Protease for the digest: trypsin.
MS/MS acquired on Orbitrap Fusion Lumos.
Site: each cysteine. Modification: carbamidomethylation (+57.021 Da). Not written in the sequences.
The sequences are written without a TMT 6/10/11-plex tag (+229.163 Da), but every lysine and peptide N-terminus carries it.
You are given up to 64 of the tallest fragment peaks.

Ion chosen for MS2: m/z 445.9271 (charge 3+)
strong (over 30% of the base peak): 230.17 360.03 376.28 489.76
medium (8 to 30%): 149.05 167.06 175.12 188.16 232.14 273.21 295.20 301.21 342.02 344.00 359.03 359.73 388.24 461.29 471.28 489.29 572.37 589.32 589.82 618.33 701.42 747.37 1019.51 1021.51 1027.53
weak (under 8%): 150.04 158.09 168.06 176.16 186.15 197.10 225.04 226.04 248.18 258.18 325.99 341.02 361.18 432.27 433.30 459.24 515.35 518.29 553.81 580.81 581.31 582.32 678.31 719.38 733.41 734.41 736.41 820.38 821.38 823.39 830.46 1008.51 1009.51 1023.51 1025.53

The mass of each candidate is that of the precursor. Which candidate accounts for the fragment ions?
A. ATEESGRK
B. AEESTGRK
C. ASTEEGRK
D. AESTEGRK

Option C, ASTEEGRK. Totals of matched b and y ions: 5 for A, 5 for B, 9 for C and 7 for D.

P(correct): 0.99
Labelled peaks: {"cleaved tag": 230.17, "y2-NH3²⁺": 258.18, "a1": 273.21, "y3²⁺": 295.20, "b1": 301.21, "y4²⁺": 359.73, "y1": 376.28, "b2": 388.24, "a3": 461.29, "b3-H2O": 471.28, "b3": 489.29, "y2-NH3": 515.35, "y7²⁺": 518.29, "y3-NH3": 572.37, "b4": 618.33, "y4-NH3": 701.42, "a5": 719.38, "b5": 747.37, "y5-NH3": 830.46}